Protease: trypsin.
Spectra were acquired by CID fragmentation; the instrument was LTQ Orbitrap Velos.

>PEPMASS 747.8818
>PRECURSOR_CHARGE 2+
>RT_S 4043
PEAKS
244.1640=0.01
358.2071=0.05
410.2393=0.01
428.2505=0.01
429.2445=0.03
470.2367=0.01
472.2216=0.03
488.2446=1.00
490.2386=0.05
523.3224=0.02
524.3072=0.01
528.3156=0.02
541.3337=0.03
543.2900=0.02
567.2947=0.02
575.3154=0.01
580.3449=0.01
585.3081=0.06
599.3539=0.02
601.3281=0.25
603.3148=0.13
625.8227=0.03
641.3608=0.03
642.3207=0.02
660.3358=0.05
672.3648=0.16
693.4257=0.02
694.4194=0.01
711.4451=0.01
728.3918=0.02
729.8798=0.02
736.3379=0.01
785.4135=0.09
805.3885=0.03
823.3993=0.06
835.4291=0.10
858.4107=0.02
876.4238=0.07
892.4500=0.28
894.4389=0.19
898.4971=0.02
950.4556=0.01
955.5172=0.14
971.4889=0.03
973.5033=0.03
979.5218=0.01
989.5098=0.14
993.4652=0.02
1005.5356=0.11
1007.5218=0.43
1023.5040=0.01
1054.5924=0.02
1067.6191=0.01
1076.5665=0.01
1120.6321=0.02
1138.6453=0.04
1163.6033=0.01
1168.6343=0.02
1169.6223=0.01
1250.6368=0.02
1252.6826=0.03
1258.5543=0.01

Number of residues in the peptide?
14 residues.

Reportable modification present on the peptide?
Modifications to report: none.

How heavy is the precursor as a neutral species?
The neutral mass is 1493.749 Da, from (m/z − 1.00728) × 2.

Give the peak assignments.
470.2367 y4-H2O, 472.2216 b5-H2O, 488.2446 y4, 585.3081 b6-H2O, 601.3281 y5, 603.3148 b6, 625.8227 y12++, 642.3207 b7-H2O, 660.3358 b7, 672.3648 y6, 805.3885 b8-H2O, 823.3993 b8, 835.4291 y7, 876.4238 b9-H2O, 892.4500 y8, 894.4389 b9, 979.5218 a10, 989.5098 b10-H2O, 1005.5356 y9, 1007.5218 b10, 1076.5665 y10, 1163.6033 y11, 1250.6368 y12

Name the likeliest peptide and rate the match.
- MLSSAIGYAIPTDR: 99%